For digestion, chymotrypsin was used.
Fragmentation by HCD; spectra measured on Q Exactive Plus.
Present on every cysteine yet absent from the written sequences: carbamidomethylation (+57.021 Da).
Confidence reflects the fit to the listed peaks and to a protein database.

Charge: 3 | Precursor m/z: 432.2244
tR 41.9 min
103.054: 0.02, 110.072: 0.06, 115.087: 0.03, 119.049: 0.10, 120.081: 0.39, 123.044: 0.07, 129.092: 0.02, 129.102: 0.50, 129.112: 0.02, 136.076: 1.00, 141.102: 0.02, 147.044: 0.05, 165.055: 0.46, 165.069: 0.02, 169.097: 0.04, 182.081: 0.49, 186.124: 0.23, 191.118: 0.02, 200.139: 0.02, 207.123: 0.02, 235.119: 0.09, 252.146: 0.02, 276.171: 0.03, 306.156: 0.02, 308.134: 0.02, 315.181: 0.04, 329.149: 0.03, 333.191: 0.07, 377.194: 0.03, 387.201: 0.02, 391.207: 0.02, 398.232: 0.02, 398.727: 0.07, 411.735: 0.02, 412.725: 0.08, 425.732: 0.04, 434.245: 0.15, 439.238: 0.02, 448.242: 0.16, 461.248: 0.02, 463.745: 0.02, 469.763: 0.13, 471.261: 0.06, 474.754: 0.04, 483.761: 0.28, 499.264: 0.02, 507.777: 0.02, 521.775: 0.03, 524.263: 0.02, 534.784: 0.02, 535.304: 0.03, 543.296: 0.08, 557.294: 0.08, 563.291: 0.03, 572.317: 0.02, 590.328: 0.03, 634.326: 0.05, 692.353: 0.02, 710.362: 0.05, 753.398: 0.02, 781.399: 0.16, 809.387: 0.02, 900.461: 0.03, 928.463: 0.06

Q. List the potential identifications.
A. GKFKEPHAAFY
How sure: 99%

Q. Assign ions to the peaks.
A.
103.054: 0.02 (unassigned), 110.072: 0.06 (imm H), 115.087: 0.03 (unassigned), 119.049: 0.10 (unassigned), 120.081: 0.39 (imm F), 123.044: 0.07 (unassigned), 129.092: 0.02 (unassigned), 129.102: 0.50 (unassigned), 129.112: 0.02 (unassigned), 136.076: 1.00 (imm Y), 141.102: 0.02 (unassigned), 147.044: 0.05 (unassigned), 165.055: 0.46 (unassigned), 165.069: 0.02 (unassigned), 169.097: 0.04 (b2-NH3), 182.081: 0.49 (y1), 186.124: 0.23 (b2), 191.118: 0.02 (unassigned), 200.139: 0.02 (unassigned), 207.123: 0.02 (internal PH-CO), 235.119: 0.09 (internal PH), 252.146: 0.02 (unassigned), 276.171: 0.03 (internal KF), 306.156: 0.02 (internal PHA), 308.134: 0.02 (unassigned), 315.181: 0.04 (b3-H2O), 329.149: 0.03 (y2), 333.191: 0.07 (b3), 377.194: 0.03 (internal PHAA), 387.201: 0.02 (unassigned), 391.207: 0.02 (unassigned), 398.232: 0.02 (unassigned), 398.727: 0.07 (unassigned), 411.735: 0.02 (unassigned), 412.725: 0.08 (b7++), 425.732: 0.04 (unassigned), 434.245: 0.15 (unassigned), 439.238: 0.02 (b8-H2O++), 448.242: 0.16 (b8++), 461.248: 0.02 (unassigned), 463.745: 0.02 (unassigned), 469.763: 0.13 (unassigned), 471.261: 0.06 (unassigned), 474.754: 0.04 (b9-H2O++), 483.761: 0.28 (b9++), 499.264: 0.02 (unassigned), 507.777: 0.02 (unassigned), 521.775: 0.03 (unassigned), 524.263: 0.02 (internal PHAAF), 534.784: 0.02 (unassigned), 535.304: 0.03 (unassigned), 543.296: 0.08 (unassigned), 557.294: 0.08 (b10++), 563.291: 0.03 (unassigned), 572.317: 0.02 (b5-H2O), 590.328: 0.03 (b5), 634.326: 0.05 (unassigned), 692.353: 0.02 (unassigned), 710.362: 0.05 (unassigned), 753.398: 0.02 (unassigned), 781.399: 0.16 (unassigned), 809.387: 0.02 (unassigned), 900.461: 0.03 (unassigned), 928.463: 0.06 (unassigned)